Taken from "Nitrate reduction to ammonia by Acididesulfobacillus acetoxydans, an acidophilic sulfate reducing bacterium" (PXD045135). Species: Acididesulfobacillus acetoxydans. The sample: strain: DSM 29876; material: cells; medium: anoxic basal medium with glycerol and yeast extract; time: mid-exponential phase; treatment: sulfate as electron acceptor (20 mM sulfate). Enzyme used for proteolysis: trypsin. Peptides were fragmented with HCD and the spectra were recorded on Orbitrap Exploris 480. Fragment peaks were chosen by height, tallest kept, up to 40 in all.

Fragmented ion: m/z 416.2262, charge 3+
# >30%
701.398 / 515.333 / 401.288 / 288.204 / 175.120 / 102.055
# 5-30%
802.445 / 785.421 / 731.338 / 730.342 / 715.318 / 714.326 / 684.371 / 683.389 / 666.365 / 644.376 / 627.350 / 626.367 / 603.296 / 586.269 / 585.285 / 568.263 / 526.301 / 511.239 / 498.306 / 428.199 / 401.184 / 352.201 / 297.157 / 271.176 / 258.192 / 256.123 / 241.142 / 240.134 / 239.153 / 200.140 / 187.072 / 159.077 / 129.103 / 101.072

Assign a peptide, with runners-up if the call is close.
#1 QKGMTGENLLR [0.99]

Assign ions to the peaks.
175.120 is y1+; 288.204 is y2+; 401.288 is y3+; 515.333 is y4+; 644.376 is y5+; 701.398 is y6+; 802.445 is y7+; 603.296 is b6+; 271.176 is y2-NH3+; 498.306 is y4-NH3+; 626.367 is y5-H2O+; 627.350 is y5-NH3+; 683.389 is y6-H2O+; 684.371 is y6-NH3+; 785.421 is y7-NH3+; 239.153 is b2-H2O+; 240.134 is b2-NH3+; 297.157 is b3-NH3+; 428.199 is b4-NH3+; 585.285 is b6-H2O+; 586.269 is b6-NH3+; 714.326 is b7-H2O+; 715.318 is b7-NH3+; 101.072 is a1+; 159.077 is int TG; 187.072 is int GE; 102.055 is E immonium

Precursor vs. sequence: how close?
Calculated m/z: 416.2239; error: +5.5 ppm.